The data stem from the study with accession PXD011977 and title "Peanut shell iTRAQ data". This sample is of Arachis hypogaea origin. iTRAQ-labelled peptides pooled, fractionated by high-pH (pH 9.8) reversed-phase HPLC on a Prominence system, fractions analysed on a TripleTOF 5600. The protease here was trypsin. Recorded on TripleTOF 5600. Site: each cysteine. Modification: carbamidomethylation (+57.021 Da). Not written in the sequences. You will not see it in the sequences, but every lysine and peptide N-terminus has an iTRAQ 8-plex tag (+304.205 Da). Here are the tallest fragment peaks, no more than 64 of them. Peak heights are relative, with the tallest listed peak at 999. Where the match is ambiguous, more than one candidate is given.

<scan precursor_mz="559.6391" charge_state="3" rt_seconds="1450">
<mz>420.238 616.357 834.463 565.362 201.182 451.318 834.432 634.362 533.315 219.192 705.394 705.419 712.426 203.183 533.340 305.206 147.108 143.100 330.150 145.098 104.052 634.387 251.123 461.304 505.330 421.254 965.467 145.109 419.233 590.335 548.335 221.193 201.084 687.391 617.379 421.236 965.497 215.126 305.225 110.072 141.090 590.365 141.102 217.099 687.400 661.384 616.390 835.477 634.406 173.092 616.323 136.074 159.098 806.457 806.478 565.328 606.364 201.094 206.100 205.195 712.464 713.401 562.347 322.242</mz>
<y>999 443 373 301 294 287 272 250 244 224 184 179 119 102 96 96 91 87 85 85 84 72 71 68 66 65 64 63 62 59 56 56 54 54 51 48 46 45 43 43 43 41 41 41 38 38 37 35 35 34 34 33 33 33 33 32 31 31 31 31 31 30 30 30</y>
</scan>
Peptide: DITAEMFNK (firm)
Mods: only the fixed ones
Calculated monoisotopic mass: 1675.9065 Da
Backbone bonds with an ion: 8 of 8
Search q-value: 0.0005
Protein match: MSP domain-containing protein (Ahy_A05g024560, A0A444Z8T6)
Residues: 102-110
Protein's organism: Arachis hypogaea
Precursor neutral mass: 1675.895 Da
Explained peaks: 104.052 [imm. M] | 145.098 [internal TA-CO] | 173.092 [internal TA] | 420.238 [b1] | 451.318 [y1] | 505.330 [a2] | 533.315 [b2] | 548.335 [y2-NH3] | 565.362 [y2] | 616.357 [b3-H2O] | 634.362 [b3] | 687.400 [b4-H2O] | 705.419 [b4] | 712.426 [y3] | 806.457 [a5] | 834.463 [b5] | 965.497 [b6]